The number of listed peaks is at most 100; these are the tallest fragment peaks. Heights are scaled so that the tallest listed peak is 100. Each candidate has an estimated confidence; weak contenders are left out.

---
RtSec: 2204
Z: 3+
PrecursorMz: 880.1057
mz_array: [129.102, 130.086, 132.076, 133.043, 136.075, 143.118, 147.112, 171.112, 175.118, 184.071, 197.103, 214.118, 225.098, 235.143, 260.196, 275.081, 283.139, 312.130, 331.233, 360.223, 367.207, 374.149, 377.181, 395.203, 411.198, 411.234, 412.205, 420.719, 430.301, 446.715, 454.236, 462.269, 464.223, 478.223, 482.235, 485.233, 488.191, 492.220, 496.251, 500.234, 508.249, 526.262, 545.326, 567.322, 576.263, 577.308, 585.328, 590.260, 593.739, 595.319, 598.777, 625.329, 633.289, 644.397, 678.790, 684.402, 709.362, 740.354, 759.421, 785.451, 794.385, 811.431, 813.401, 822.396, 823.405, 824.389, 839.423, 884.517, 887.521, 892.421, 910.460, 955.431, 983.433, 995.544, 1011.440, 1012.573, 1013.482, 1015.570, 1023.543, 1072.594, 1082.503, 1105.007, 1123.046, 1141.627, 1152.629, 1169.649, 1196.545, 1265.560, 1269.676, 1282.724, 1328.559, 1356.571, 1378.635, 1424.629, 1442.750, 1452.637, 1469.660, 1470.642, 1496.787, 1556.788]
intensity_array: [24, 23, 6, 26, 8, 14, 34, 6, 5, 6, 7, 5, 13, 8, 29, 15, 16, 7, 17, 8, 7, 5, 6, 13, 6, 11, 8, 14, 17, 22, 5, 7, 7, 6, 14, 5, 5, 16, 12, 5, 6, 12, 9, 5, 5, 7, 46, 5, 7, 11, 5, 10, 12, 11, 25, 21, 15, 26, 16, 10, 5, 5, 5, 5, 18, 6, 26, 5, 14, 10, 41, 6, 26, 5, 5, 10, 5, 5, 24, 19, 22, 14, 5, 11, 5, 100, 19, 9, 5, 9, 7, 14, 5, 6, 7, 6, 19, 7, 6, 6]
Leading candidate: AVSHSLNNC[+57.0215]VNC[+57.0215]LPGQKDVDVALK [99%]
Modified residues: carbamidomethylation on C9 and carbamidomethylation on C12 | Precursor error: -1.9 ppm | Intensity explained: 65% | Source protein: Talin-2 (TLN2, Q9Y4G6) | Location: 1193-1216 | Species: Homo sapiens | Observed mass: 2637.295 Da
Peaks accounted for: 129.102 = y1-H2O, 130.086 = y1-NH3, 133.043 = imm. C(cam), 143.118 = a2, 147.112 = y1, 171.112 = b2, 197.103 = int. SH-CO, 214.118 = int. VN, 225.098 = int. SH, 260.196 = y2, 275.081 = int. NC[+57.0215], 283.139 = int. PGQ, 312.130 = int. SHS, 331.233 = y3, 367.207 = a4, 374.149 = int. NC[+57.0215]V, 395.203 = b4, 411.198 = int. VSHS, 411.234 = int. PGQK, 412.205 = b8²⁺, 430.301 = y4, 454.236 = a5, 464.223 = b5-H2O, 482.235 = b5, 488.191 = int. NNC[+57.0215]V, 492.220 = b9²⁺, 526.262 = int. PGQKD, 545.326 = y5, 567.322 = a6, 577.308 = b6-H2O, 585.328 = y11²⁺, 590.260 = b11-NH3²⁺, 595.319 = b6, 598.777 = b11²⁺, 625.329 = int. PGQKDV, 644.397 = y6, 678.790 = b12²⁺, 709.362 = b7, 759.421 = y7, 823.405 = b8, 887.521 = y8, 983.433 = b9, 1015.570 = y9, 1072.594 = y10, 1082.503 = b10, 1105.007 = b20²⁺, 1152.629 = y11-NH3, 1169.649 = y11, 1196.545 = b11, 1282.724 = y12, 1356.571 = b12, 1442.750 = y13, 1452.637 = b13-NH3, 1469.660 = b13

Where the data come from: The origin of the sample is Homo sapiens. For digestion, trypsin was used. Fragmentation method: HCD.